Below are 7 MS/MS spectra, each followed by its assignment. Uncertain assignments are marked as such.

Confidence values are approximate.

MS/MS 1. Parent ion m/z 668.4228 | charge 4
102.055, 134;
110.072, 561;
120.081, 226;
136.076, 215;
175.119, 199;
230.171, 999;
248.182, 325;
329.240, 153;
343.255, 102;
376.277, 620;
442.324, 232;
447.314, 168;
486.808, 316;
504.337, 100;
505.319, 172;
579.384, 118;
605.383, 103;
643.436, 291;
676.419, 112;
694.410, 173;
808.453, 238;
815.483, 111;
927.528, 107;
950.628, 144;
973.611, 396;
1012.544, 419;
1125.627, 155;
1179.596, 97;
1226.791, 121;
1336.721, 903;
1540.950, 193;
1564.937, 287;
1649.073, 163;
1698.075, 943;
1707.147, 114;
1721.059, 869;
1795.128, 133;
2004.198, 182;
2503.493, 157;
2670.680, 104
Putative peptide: (+229.16)-IANILK(+229.16)DK(+229.16)DPPIPVAK(+229.16) with a sodium ion in place of a proton (+21.982 Da) (unlocalised) [40%]
Explained peaks: 376.277 = y1, 447.314 = y2, 643.436 = y4, 950.628 = y7, 343.255 = b1, 1226.791 = b7, 1721.059 = b9, 605.383 = b7-NH3++, 2670.680 = p, 230.171 = whole tag

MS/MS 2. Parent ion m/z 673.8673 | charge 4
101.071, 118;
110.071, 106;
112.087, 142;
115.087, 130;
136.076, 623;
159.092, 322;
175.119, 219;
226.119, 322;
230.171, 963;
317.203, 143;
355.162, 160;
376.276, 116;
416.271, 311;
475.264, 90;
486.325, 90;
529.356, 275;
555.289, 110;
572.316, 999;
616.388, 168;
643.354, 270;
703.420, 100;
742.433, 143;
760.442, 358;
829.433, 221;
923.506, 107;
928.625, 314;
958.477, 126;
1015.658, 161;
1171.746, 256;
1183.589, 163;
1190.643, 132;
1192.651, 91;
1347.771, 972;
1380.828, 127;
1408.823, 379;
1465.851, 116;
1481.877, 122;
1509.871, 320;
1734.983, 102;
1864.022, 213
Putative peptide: (+229.16)-SVLSSGYQK(+229.16)TPQEWAPQTAR [99%]
PTMs: a TMT 6/10/11-plex tag on the N-terminus and a TMT 6/10/11-plex tag on K9
Share of listed intensity explained: 77%
Cleavages seen: 15 of 19
Explained peaks: 175.119 = y1, 475.264 = y4, 572.316 = y5, 643.354 = y6, 829.433 = y7, 958.477 = y8, 1183.589 = y10, 317.203 = b1, 416.271 = b2, 529.356 = b3, 616.388 = b4, 703.420 = b5, 760.442 = b6, 923.506 = b7, 1408.823 = b9, 1509.871 = b10, 1734.983 = b12, 1864.022 = b13, 555.289 = y5-NH3, 742.433 = b6-H2O, 1380.828 = a9, 1481.877 = a10, 226.119 = internal PQ, 355.162 = internal PQE, 486.325 = internal QK(+229.16), 101.071 = Imm-Q, 112.087 = Imm-R-NH3, 136.076 = Imm-Y, 159.092 = Imm-W, 230.171 = whole tag

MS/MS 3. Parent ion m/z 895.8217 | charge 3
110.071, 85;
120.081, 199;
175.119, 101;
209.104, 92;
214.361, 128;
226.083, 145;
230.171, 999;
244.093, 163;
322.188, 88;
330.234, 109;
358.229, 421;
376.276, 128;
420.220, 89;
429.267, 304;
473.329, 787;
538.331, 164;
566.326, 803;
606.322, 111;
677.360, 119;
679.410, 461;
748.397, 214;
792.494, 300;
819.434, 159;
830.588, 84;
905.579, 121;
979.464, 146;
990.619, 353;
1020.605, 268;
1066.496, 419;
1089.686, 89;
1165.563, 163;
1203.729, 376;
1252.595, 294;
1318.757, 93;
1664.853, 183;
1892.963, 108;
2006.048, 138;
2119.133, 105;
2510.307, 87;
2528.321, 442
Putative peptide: (+229.16)-QAHILLDC(+57.02)GEDNVC(+57.02)K(+229.16)PK(+229.16) selected as M+1 [99%]
PTMs: a TMT 6/10/11-plex tag on the N-terminus, carbamidomethylation on C8, carbamidomethylation on C14, a TMT 6/10/11-plex tag on K15 and a TMT 6/10/11-plex tag on K17
Share of listed intensity explained: 69%
Cleavages seen: 14 of 16
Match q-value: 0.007
Explained peaks: 376.276 = y1, 473.329 = y2, 830.588 = y3, 990.619 = y4, 1089.686 = y5, 1203.729 = y6, 1318.757 = y7, 1664.853 = y10, 1892.963 = y12, 2006.048 = y13, 2119.133 = y14, 358.229 = b1, 429.267 = b2, 566.326 = b3, 679.410 = b4, 792.494 = b5, 905.579 = b6, 1020.605 = b7, 330.234 = a1, 538.331 = a3, 209.104 = internal AH, 322.188 = internal AHI, 110.071 = Imm-H, 230.171 = whole tag

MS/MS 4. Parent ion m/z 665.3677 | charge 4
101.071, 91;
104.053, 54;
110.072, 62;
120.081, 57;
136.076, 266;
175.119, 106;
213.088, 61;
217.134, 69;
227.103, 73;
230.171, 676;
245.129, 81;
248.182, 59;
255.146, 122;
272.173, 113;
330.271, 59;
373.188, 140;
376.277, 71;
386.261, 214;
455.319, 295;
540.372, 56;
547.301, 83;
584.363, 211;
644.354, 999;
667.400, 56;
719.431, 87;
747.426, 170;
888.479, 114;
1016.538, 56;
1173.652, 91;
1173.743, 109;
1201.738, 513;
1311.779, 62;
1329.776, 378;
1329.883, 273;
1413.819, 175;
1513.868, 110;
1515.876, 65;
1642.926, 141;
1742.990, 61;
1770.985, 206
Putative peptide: K(+229.16)PEYPK(+229.16)PDTQQMIPFQPR [98%]
PTMs: a TMT 6/10/11-plex tag on K1 and a TMT 6/10/11-plex tag on K6
Share of listed intensity explained: 78%
Cleavages seen: 11 of 17
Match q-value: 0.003
Explained peaks: 175.119 = y1, 272.173 = y2, 547.301 = y4, 644.354 = y5, 888.479 = y7, 1016.538 = y8, 455.319 = b2, 584.363 = b3, 747.426 = b4, 1201.738 = b6, 1413.819 = b8, 1642.926 = b10, 1770.985 = b11, 255.146 = y2-NH3, 330.271 = a1, 719.431 = a4, 1173.743 = a6, 1742.990 = a11, 213.088 = internal PD, 217.134 = internal PF-CO, 227.103 = internal PE, 245.129 = internal PF, 373.188 = internal PFQ, 667.400 = internal PK(+229.16)PD, 101.071 = Imm-Q, 104.053 = Imm-M, 120.081 = Imm-F, 136.076 = Imm-Y, 230.171 = whole tag

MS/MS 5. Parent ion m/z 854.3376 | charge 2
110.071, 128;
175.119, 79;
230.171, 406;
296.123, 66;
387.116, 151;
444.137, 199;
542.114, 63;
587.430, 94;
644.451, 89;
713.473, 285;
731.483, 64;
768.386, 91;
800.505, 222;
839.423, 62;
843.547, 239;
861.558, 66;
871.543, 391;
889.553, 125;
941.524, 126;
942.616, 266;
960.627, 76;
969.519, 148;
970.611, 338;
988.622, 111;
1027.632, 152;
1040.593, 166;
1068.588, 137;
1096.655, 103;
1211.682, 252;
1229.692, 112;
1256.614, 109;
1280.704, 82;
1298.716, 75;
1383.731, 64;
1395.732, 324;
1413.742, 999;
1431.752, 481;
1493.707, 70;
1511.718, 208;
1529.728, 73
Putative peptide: (+229.16)-K(+229.16)GSS(+79.97)AVGS(+79.97)DS(+79.97)D [85%] / (+229.16)-K(+229.16)GS(+79.97)SAVGS(+79.97)DS(+79.97)D [10%]
PTMs: a TMT 6/10/11-plex tag on the N-terminus, a TMT 6/10/11-plex tag on K1, phosphorylation on S4, phosphorylation on S8 and phosphorylation on S10
Share of listed intensity explained: 37%
Cleavages seen: 5 of 10
Explained peaks for the first candidate: 587.430 = b1, 644.451 = b2, 731.483 = b3, 969.519 = b5, 1068.588 = b6, 542.114 = y5-H3PO4, 713.473 = b3-H2O, 800.505 = b4-H3PO4, 871.543 = b5-H3PO4, 970.611 = b6-H3PO4, 1027.632 = b7-H3PO4, 941.524 = a5, 1040.593 = a6, 230.171 = whole tag

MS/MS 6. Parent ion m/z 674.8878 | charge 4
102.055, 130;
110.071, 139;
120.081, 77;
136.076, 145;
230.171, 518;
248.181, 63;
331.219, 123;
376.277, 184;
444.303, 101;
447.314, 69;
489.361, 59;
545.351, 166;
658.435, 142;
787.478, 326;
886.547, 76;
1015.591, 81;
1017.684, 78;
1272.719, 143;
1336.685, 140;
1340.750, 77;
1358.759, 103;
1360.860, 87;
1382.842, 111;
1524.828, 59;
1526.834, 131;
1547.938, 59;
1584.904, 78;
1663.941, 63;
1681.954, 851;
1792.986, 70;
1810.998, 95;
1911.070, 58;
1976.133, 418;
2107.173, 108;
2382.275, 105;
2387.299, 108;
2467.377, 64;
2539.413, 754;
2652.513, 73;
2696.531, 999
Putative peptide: (+229.16)-TITLEVEPSDTIENVK(+229.16)AK(+229.16) with a sodium ion in place of a proton (+21.982 Da) (unlocalised) [90%]
Explained peaks: 376.277 = y1, 447.314 = y2, 1017.684 = y5, 1360.860 = y8, 1584.904 = y10, 1681.954 = y11, 1810.998 = y12, 331.219 = b1, 444.303 = b2, 545.351 = b3, 658.435 = b4, 787.478 = b5, 886.547 = b6, 1015.591 = b7, 1336.685 = b10, 1663.941 = y11-H2O, 1792.986 = y12-H2O, 2696.531 = p, 102.055 = Imm-E, 230.171 = whole tag

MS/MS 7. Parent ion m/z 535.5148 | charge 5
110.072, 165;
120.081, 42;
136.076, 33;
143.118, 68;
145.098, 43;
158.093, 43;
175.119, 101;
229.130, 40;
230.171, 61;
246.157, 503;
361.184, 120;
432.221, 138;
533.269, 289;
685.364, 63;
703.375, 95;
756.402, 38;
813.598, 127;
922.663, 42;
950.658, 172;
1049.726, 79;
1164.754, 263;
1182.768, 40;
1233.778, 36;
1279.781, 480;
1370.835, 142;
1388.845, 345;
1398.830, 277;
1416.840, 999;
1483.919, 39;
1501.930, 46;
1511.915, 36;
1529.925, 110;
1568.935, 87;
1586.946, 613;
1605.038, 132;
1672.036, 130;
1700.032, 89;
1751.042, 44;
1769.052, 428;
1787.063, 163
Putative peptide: (+229.16)-K(+229.16)ILHVDN(+0.98)HIGISIAGLTADAR [99%]
PTMs: a TMT 6/10/11-plex tag on the N-terminus, a TMT 6/10/11-plex tag on K1 and deamidation on N7
Share of listed intensity explained: 91%
Cleavages seen: 16 of 20
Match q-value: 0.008
Explained peaks: 175.119 = y1, 246.157 = y2, 361.184 = y3, 432.221 = y4, 533.269 = y5, 703.375 = y7, 813.598 = b3, 950.658 = b4, 1049.726 = b5, 1164.754 = b6, 1279.781 = b7, 1416.840 = b8, 1529.925 = b9, 1586.946 = b10, 1700.032 = b11, 1787.063 = b12, 158.093 = y1-NH3, 229.130 = y2-NH3, 685.364 = y7-H2O, 756.402 = y8-H2O, 1398.830 = b8-H2O, 1511.915 = b9-H2O, 1568.935 = b10-H2O, 1769.052 = b12-H2O, 922.663 = a4, 1388.845 = a8, 1501.930 = a9, 1672.036 = a11, 110.072 = Imm-H, 230.171 = whole tag

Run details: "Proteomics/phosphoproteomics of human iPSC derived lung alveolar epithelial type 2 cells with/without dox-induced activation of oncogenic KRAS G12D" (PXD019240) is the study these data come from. Species: Homo sapiens. Human iPSC-derived alveolar epithelial type 2 cells (iAEC2s) engineered with a doxycycline-inducible oncogenic KRAS G12D cassette were used to model the earliest events of lung adenocarcinoma initiation. Dox-exposed and vehicle-exposed cells were compared by TMT-labelled deep proteomics and phosphoproteomics; all eight samples were pooled in one TMT set, so every run holds both conditions. The protease here was trypsin. Acquisition was done on Q Exactive HF-X. The software merged each recognised isotope cluster into one peak at charge 1.